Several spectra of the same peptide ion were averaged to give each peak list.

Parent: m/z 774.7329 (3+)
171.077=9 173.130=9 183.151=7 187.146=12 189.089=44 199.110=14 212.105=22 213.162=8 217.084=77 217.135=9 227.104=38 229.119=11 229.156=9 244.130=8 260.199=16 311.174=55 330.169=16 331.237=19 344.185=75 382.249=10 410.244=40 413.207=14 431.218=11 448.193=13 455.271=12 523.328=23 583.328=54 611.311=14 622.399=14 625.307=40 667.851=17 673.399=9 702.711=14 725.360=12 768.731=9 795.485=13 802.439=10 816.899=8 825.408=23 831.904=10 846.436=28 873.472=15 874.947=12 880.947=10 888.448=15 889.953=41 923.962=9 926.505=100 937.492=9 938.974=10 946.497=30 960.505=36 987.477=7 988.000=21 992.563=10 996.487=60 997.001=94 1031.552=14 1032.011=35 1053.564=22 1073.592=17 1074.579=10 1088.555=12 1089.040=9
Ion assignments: {"260.199": "y_2 +LK", "331.237": "y_3 +A", "673.399": "y_6 +VQD", "802.439": "y_7 +E", "873.472": "y_8 +A", "960.505": "y_9 +S", "1073.592": "y_10 +I", "846.436": "y_15++", "889.953": "y_16++ +S", "946.497": "y_17++ +L", "1053.564": "y_19++ +LT", "702.711": "y_19+++", "217.084": "b_2 +SE", "330.169": "b_3 +L", "431.218": "b_4 +T", "880.947": "y_16-H2O++", "937.492": "y_17-H2O++", "413.207": "b_4-H2O", "189.089": "a_2", "768.731": "precursor-H2O+++", "344.185": "internal ELT", "1074.579": "y_10 13C"}
Rank 1: SELTLSPELLQISAEVQDALK, carrying a potassium ion in place of a proton (+37.956 Da) at an undetermined site (confident)

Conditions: Derived from Escherichia coli. Frag. method: HCD.